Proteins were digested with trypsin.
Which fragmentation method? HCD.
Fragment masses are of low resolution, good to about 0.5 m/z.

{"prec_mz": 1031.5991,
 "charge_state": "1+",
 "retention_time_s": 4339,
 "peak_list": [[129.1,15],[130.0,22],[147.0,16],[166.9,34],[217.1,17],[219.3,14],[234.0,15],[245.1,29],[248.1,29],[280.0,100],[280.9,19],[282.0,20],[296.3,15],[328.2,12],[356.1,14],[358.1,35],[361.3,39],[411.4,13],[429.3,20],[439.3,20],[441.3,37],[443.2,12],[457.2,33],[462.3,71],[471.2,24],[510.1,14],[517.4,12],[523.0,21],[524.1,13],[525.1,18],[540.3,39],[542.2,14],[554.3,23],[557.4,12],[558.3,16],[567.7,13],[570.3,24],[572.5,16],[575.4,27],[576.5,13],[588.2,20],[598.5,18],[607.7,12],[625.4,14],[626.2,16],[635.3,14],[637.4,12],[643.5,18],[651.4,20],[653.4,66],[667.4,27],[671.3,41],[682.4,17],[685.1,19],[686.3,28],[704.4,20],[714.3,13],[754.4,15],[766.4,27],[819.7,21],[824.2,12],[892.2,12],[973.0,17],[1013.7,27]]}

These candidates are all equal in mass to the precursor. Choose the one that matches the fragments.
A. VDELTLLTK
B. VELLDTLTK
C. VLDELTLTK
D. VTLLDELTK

Choice C (VLDELTLTK).

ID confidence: 99%
Peak identities:
y4 462.3
b6-H2O 653.4
b6 671.3
y3 361.3
b4 457.2
y2 248.1
y5 575.4
b7-H2O 766.4
b5 570.3
y1-NH3 130.0
y6 704.4
a4 429.3
y1-H2O 129.1
y5 13C 576.5
b3 328.2